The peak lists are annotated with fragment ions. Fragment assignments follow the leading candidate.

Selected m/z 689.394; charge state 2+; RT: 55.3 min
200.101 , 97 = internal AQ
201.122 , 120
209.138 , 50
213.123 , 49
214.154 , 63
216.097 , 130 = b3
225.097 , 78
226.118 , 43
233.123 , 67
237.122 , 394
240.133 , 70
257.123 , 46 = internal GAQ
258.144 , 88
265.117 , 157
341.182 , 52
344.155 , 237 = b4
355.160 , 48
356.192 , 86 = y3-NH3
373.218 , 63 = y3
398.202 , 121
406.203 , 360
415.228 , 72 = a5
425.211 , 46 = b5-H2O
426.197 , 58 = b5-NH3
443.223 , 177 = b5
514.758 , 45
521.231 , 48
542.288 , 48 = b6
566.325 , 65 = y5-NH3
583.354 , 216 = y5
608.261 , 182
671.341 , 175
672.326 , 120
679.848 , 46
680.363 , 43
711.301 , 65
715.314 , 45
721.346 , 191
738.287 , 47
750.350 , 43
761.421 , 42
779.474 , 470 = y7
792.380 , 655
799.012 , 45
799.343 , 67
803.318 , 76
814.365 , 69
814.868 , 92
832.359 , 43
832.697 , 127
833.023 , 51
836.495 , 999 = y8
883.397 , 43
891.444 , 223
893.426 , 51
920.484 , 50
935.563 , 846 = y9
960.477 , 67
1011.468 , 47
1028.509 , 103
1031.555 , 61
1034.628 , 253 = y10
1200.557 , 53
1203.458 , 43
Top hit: SGAQVVGPVPLPTR
Confidence: very high
Formula: C61H104N18O18 | Share of listed intensity explained: 45% | Backbone bonds with an ion: 7 of 13 | Measured neutral mass: 1376.773 Da | Residues whose order the peaks leave open: S1-A3, P8-V9, P10-L11, P12-R14

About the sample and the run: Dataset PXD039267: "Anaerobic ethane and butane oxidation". Cell pellets washed in PBS, lysed in 5% SDS with DTT, alkylated with iodoacetamide, S-Trap digestion; nanoLC-MS/MS on Q Exactive HF-X; searched against closed MAGs in Proteome Discoverer. Sample conditions: organism: enrichment culture dominated by Candidatus Alkanivorans nitratireducens; material: enrichment culture cells; treatment: butane and nitrate; time: Phase 2 (nitrite reduction after nitrate depletion); setting: anaerobic bioreactor. The digesting enzyme was trypsin. Fragmentation by HCD.